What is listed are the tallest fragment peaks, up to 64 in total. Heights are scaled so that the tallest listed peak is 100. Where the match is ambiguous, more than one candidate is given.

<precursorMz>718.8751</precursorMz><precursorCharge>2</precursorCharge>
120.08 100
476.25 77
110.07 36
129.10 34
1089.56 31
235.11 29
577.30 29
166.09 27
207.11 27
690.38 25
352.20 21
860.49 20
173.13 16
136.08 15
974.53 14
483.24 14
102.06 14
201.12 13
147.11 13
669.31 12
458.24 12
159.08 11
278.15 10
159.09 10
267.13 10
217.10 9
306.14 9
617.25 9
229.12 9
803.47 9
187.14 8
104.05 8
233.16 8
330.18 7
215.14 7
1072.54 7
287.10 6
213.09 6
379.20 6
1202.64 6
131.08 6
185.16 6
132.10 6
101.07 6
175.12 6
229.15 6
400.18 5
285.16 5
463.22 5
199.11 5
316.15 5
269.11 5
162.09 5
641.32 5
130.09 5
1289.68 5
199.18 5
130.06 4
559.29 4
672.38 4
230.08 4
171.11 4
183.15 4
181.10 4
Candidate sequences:
- FSIDNGLLTPTMK, 99%
Modifications: none | Chemical formula: C64H105N15O20S | Precursor mass error: -1.7 ppm | Bond coverage: 12 of 12 | Residues whose order the peaks leave open: none
Fragment annotation: 104.05 (immonium M); 120.08 (immonium F); 129.10 (y1-H2O); 130.09 (y1-NH3); 147.11 (y1); 171.11 (int(GL)); 173.13 (int(SI-CO)); 181.10 (int(TP-H2O)); 187.14 (int(LT-CO)); 199.11 (int(TP)); 201.12 (int(SI)); 207.11 (a2); 215.14 (int(LT)); 217.10 (b2-H2O); 229.12 (int(ID)); 230.08 (int(DN)); 235.11 (b2); 278.15 (y2); 285.16 (int(NGL)); 287.10 (int(DNG)); 316.15 (int(SID)); 330.18 (b3-H2O); 379.20 (y3); 400.18 (int(IDNG)); 458.24 (y4-H2O); 463.22 (b4); 476.25 (y4); 559.29 (y5-H2O); 577.30 (y5); 617.25 (b6-NH3); 690.38 (y6); 803.47 (y7); 860.49 (y8); 974.53 (y9); 1072.54 (y10-NH3); 1089.56 (y10); 1202.64 (y11); 1289.68 (y12)

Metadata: The sample derives from Homo sapiens. Experimental condition: material: ejaculated spermatozoa. The experiment used HCD for fragmentation.